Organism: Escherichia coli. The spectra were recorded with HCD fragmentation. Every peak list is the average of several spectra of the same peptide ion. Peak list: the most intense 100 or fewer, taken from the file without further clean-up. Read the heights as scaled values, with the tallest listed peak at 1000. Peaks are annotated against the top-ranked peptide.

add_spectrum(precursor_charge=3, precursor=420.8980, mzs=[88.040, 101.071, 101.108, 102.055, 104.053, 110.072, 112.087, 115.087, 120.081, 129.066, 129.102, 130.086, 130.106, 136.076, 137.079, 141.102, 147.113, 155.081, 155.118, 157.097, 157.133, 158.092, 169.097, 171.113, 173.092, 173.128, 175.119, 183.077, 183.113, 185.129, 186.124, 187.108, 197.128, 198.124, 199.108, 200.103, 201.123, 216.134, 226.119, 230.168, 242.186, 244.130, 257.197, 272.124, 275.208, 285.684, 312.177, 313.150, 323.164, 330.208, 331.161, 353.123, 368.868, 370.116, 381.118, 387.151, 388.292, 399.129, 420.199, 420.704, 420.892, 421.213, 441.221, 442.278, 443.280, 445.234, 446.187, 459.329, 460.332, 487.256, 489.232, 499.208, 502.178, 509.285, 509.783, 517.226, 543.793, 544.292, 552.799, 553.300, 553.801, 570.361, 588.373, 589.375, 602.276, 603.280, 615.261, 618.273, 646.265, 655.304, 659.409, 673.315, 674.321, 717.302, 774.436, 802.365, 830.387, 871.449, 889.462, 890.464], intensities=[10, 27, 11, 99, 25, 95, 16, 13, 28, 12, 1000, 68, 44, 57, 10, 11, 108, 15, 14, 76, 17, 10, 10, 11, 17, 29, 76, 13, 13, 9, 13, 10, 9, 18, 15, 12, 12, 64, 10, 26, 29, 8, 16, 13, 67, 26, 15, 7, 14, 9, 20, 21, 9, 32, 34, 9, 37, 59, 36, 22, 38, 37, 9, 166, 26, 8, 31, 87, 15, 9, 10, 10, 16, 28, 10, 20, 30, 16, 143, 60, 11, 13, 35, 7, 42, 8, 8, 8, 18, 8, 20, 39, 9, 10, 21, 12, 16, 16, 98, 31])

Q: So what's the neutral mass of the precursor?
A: Using (m/z − 1.00728) × 3, the mass is 1259.672 Da.

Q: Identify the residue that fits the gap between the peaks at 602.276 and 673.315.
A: It works out to 71.039, which fits alanine (A) (residue mass 71.037).

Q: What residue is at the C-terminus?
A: K, that is, lysine.

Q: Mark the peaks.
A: [(147.11, "y(1) +K"), (275.21, "y(2) +K"), (388.29, "y(3) +L"), (459.33, "y(4) +A"), (230.17, "y(4)++"), (588.37, "y(5) +E"), (659.41, "y(6) +A"), (330.21, "y(6)++"), (774.44, "y(7) +D"), (889.46, "y(8) +D"), (445.23, "y(8)++"), (509.29, "y(9)++ +K"), (552.80, "y(10)++ +S"), (368.87, "y(10)+++"), (157.10, "b(2) +GV"), (244.13, "b(3) +S"), (487.26, "b(5) +KD"), (602.28, "b(6) +D"), (673.32, "b(7) +A"), (802.37, "b(8) +E"), (130.09, "y(1)-NH3"), (257.20, "y(2)-H2O"), (570.36, "y(5)-H2O"), (285.68, "y(5)-H2O++"), (871.45, "y(8)-H2O"), (543.79, "y(10)-H2O++"), (226.12, "b(3)-H2O"), (655.30, "b(7)-H2O"), (129.10, "a(2)"), (216.13, "a(3)"), (420.89, "parent+++"), (157.13, "internal-AL-CO"), (169.10, "internal-VS-H2O"), (185.13, "internal-AL"), (187.11, "internal-VS"), (242.19, "internal-LK"), (272.12, "internal-AEA"), (313.15, "internal-SKD-H2O"), (331.16, "internal-SKD"), (387.15, "internal-DAEA"), (446.19, "internal-SKDD"), (88.04, "immonium D"), (101.11, "immonium K"), (102.06, "immonium E"), (130.11, "a(2) isotope"), (460.33, "y(4) isotope"), (509.78, "y(9)++ isotope"), (544.29, "y(10)-H2O++ isotope"), (553.30, "y(10)++ isotope"), (553.80, "y(10)++ 2nd isotope"), (589.38, "y(5) isotope"), (603.28, "b(6) isotope"), (674.32, "b(7) isotope"), (890.46, "y(8) isotope")]

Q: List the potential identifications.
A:
1. GVSKDDAEALKK (secure, 99%)